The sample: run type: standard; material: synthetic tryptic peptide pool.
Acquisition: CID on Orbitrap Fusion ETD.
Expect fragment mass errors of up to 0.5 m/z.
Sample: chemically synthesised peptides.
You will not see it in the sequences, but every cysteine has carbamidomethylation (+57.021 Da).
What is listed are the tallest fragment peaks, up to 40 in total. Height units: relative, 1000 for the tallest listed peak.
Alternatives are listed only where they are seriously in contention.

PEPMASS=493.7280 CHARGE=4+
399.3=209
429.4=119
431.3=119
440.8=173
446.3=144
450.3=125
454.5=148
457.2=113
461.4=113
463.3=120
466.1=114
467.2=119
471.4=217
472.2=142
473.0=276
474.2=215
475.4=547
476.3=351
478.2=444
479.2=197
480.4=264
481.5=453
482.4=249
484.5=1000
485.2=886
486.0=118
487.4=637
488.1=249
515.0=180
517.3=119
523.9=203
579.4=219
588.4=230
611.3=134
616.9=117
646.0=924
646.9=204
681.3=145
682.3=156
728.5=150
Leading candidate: QHEESADEQKGSEAEGLK - highly likely
Formula: C79H126N24O35; Calculated mass: 1970.8817 Da; Mass error: +0.6 ppm; Explained intensity: 14%; Bond coverage: 2 of 17; Cleavage: one end was not made by the enzyme; Stretches of unproven order: Q1-S5, A6-D7, E8-K18
Peaks accounted for:
399.3=209 (n/a)
429.4=119 (n/a)
431.3=119 (n/a)
440.8=173 (n/a)
446.3=144 (n/a)
450.3=125 (n/a)
454.5=148 (n/a)
457.2=113 (n/a)
461.4=113 (n/a)
463.3=120 (n/a)
466.1=114 (n/a)
467.2=119 (n/a)
471.4=217 (n/a)
472.2=142 (n/a)
473.0=276 (n/a)
474.2=215 (n/a)
475.4=547 (n/a)
476.3=351 (n/a)
478.2=444 (n/a)
479.2=197 (n/a)
480.4=264 (n/a)
481.5=453 (n/a)
482.4=249 (n/a)
484.5=1000 (n/a)
485.2=886 (n/a)
486.0=118 (n/a)
487.4=637 (n/a)
488.1=249 (n/a)
515.0=180 (n/a)
517.3=119 (n/a)
523.9=203 (b4 or y10²⁺)
579.4=219 (n/a)
588.4=230 (y11²⁺)
611.3=134 (n/a)
616.9=117 (n/a)
646.0=924 (y6 or y12²⁺)
646.9=204 (n/a)
681.3=145 (y13²⁺)
682.3=156 (n/a)
728.5=150 (n/a)